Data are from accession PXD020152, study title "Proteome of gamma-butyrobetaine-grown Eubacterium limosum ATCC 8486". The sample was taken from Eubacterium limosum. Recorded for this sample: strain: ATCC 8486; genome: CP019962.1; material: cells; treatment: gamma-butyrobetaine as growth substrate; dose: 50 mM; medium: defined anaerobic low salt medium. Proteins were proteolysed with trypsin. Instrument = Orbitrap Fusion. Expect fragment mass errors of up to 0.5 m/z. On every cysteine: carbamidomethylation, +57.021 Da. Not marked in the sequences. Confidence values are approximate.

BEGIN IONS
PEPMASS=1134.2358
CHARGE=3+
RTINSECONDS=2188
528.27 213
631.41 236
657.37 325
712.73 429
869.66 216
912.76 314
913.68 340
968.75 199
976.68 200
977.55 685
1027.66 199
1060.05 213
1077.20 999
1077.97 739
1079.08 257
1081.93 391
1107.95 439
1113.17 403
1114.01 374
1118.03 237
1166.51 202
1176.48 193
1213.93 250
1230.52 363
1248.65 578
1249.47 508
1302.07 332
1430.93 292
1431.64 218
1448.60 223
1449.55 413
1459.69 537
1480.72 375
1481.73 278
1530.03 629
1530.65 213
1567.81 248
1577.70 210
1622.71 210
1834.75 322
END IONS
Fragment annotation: 528.27 is y5 | 657.37 is y6 | 712.73 is y13^2 | 1480.72 is y14 | 1567.81 is y15 | 869.66 is y17^2 | 912.76 is y18^2 | 1077.20 is y21^2 | 1248.65 is b11 | 1448.60 is b13 | 1530.03 is b29^2 | 1430.93 is b13-18 | 1431.64 is b13-17 | 1249.47 is b11+i | 1481.73 is y14+i
Matches:
* VLSFNETDQTITVQSGISGPQLEDALENAPAR: very likely
Chemical formula: C145H234N40O54
Bond coverage: 10 of 31
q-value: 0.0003
Neutral mass: 3399.686 Da